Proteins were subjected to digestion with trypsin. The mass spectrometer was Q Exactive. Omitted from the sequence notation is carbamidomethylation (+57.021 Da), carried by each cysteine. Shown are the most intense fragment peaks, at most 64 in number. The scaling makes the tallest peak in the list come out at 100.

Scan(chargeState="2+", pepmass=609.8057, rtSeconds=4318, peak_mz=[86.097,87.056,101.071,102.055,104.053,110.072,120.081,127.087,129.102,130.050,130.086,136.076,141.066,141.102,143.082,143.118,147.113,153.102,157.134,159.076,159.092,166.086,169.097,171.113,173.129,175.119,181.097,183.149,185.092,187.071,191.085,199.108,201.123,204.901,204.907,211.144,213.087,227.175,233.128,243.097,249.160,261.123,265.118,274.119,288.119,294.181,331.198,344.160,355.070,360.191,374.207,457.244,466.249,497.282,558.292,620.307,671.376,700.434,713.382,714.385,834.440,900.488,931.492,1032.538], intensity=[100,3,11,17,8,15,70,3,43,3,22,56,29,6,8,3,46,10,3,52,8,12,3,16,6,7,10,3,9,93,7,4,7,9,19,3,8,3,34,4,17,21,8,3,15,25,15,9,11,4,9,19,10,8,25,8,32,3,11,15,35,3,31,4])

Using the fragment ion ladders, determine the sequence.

Given a precursor m/z of 609.8057 and a charge of 2+, the neutral mass equals 1217.597 Da.

y series read C-terminus first; origin at water plus a proton (19.018):
y1 147.113: +128.095 = K
y2 294.181: +147.068 = F
y3 457.244: +163.063 = Y
y4 558.292: +101.048 = T
y5 671.376: +113.084 = L/I
y6 834.440: +163.064 = Y
y7 931.492: +97.052 = P
y8 1032.538: +101.046 = T
Difference between MH+ and the last y ion: 186.07 = perhaps W, or A + D, or E + G (order unknown)

The b-ion series, read from the N-terminus, with a start of 1.007 (one proton):
b? 187.071: +186.064 = perhaps W, or A + D, or E + G (order unknown)
b? 288.119: +101.048 = T

Reading, N- to C-terminus: {186.064}TPYLTYFK (unresolved stretches are given as masses). L is written for L/I.

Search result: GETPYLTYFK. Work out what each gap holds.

Gap 186.064 -> GE (186.064)
Total: 1217.597 Da calculated, 1217.597 Da from the precursor.

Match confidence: 99%
Annotation: 86.097 is imm(L/I) | 187.071 is b2 | 120.081 is imm(F) | 136.076 is imm(Y) | 159.076 is a2 | 147.113 is y1 | 129.102 is y1-H2O | 834.440 is y6 | 233.128 is internal PY-CO | 671.376 is y5 | 931.492 is y7 | 294.181 is y2 | 558.292 is y4 | 130.086 is y1-NH3 | 261.123 is internal PY | 457.244 is y3 | 102.055 is imm(E) | 171.113 is internal TP-CO | 288.119 is b3 | 181.097 is internal TP-H2O | 466.249 is y7 2+ | 374.207 is internal PYL | 265.118 is internal TY | 199.108 is internal TP | 1032.538 is y8